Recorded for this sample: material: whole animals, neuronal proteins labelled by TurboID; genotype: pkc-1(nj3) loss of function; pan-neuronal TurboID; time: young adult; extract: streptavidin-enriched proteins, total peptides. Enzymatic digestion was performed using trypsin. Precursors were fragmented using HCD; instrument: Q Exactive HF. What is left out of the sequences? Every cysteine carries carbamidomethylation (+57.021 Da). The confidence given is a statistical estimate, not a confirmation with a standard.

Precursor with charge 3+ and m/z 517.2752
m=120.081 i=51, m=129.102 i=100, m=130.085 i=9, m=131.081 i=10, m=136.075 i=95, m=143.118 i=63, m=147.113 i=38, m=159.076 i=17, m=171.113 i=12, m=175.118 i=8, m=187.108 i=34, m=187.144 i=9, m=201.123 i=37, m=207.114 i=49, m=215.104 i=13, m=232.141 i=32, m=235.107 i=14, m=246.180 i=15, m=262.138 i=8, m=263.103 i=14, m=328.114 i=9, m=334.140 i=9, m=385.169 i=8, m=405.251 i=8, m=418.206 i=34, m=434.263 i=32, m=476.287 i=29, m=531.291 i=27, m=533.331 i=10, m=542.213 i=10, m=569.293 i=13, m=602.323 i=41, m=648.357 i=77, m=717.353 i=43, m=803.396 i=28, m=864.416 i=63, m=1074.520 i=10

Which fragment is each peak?
147.113 [y1+ +K], 246.180 [y2+ +V], 434.263 [y4+ +ST], 533.331 [y5+ +V], 648.357 [y6+ +D], 1074.520 [y10+], 235.107 [b2+ +AY], 476.287 [b4+ +KL], 803.396 [b7+ +PDD], 129.102 [y1-H2O+], 130.085 [y1-NH3+], 207.114 [a2+], 328.114 [int. PDD], 405.251 [int. YKL], 542.213 [int. PDDVD], 136.075 [Imm-Y]

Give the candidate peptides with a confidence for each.
  AYKLPDDVDVSTVK [confident, 99%]
Likely co-fragmented peptide: AVFDAIADGR, 2+, precursor 517.77. Ions: 171.113 [b2+], 175.118 [y1+], 232.141 [y2+], 418.206 [y4+], 531.291 [y5+], 602.323 [y6+], 717.353 [y7+], 864.416 [y8+]